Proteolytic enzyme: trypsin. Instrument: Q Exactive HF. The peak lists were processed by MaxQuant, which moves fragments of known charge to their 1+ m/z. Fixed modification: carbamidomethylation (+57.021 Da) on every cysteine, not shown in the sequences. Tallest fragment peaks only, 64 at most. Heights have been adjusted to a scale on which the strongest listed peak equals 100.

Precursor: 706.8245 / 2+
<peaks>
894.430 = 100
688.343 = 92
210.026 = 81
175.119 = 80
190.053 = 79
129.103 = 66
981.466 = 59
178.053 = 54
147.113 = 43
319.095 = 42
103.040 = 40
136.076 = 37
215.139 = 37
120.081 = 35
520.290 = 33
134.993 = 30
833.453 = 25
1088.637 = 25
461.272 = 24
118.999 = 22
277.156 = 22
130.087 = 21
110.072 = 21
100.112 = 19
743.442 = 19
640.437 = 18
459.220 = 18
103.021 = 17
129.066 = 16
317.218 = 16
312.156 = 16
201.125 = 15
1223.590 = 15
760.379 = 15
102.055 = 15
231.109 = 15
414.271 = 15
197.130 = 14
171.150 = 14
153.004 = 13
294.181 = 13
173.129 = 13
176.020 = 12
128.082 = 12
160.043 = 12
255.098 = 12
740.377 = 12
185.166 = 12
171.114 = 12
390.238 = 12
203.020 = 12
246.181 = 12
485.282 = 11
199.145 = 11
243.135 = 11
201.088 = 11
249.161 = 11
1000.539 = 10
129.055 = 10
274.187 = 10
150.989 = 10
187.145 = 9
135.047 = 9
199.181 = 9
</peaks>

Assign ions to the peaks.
{"102.055": "imm(E)", "136.076": "imm(Y)", "175.119": "y1", "190.053": "b1", "255.098": "b2-64", "319.095": "b2", "894.430": "y7", "981.466": "y8", "1223.590": "y10"}

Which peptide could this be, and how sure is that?
(+42.01)-M(+15.99)ELSPTYQTER
How sure: firm, 99%
Runners-up: none

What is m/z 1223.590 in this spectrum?
m/z 1223.590, ion y10, the last 10 residues (ELSPTYQTER), charge 1+.

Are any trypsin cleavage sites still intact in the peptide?
No.

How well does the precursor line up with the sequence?
Expected m/z 706.8217; deviation +3.9 ppm.